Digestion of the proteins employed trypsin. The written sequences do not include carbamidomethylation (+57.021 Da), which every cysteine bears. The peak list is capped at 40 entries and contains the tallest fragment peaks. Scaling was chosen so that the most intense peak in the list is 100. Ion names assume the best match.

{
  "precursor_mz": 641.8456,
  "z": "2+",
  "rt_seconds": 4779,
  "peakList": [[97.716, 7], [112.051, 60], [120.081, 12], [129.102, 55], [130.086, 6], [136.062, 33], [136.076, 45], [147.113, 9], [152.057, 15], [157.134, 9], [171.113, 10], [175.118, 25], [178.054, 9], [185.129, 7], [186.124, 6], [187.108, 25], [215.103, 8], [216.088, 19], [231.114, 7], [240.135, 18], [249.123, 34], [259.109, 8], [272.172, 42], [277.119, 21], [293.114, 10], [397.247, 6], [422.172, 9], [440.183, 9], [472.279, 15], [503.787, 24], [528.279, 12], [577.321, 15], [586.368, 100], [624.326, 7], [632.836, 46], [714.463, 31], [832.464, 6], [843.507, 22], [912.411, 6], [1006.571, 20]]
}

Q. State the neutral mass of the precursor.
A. From (m/z − 1.00728) × 2 we get 1281.677 Da.

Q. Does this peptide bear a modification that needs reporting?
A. Modifications to report: none.

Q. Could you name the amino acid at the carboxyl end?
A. R (arginine).

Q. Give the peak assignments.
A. 175.118 [y(1)+], 586.368 [y(5)+], 714.463 [y(6)+], 843.507 [y(7)+], 1006.571 [y(8)+], 503.787 [y(8)++], 577.321 [y(9)++], 277.119 [b(2)+], 440.183 [b(3)+], 259.109 [b(2)-H2O+], 422.172 [b(3)-H2O+], 249.123 [a(2)+], 632.836 [precursor-H2O++], 187.108 [internal-SV], 293.114 [internal-YE], 120.081 [F immonium], 136.076 [Y immonium]

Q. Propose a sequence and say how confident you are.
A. EFYEKPSVKR [0.99]

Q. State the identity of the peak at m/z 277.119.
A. Assignment for m/z 277.119: b(2)+, i.e. the first 2 residues (EF), charge 1+.

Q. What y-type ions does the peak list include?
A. y1, y5, y6, y7, y8 and y9.